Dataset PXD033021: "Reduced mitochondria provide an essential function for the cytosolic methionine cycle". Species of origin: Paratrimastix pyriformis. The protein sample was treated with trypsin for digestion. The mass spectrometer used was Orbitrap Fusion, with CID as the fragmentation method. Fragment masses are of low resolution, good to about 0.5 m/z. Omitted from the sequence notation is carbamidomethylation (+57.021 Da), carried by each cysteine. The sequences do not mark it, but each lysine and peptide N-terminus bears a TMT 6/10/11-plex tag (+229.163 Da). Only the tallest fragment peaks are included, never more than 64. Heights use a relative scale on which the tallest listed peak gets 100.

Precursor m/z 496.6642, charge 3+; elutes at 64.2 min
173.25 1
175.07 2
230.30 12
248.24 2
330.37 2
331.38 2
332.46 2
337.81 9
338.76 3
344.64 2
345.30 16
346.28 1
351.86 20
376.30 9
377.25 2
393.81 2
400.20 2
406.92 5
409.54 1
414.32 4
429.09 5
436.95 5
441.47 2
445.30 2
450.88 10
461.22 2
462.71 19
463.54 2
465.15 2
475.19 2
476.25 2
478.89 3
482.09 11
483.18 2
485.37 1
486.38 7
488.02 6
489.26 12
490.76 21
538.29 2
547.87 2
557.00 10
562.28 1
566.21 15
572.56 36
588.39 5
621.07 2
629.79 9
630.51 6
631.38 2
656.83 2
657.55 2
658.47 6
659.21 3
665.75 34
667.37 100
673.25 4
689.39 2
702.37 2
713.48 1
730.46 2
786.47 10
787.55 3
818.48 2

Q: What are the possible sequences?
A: DKPTVIK (99%)

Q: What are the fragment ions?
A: 376.30 y1 | 489.26 y2 | 588.39 y3 | 689.39 y4 | 786.47 y5 | 572.56 y6++ | 702.37 b2 | 351.86 b2++ | 450.88 b4++ | 557.00 b6++ | 345.30 y4++ or b1 | 490.76 precursor-H2O+++ | 377.25 y1 iso1 | 787.55 y5 iso1

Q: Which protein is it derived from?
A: 60S ribosomal protein L3 (PAPYR_9099, A0ABQ8UBZ4), residues 345 to 351.

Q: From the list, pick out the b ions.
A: b2, b4 and b6.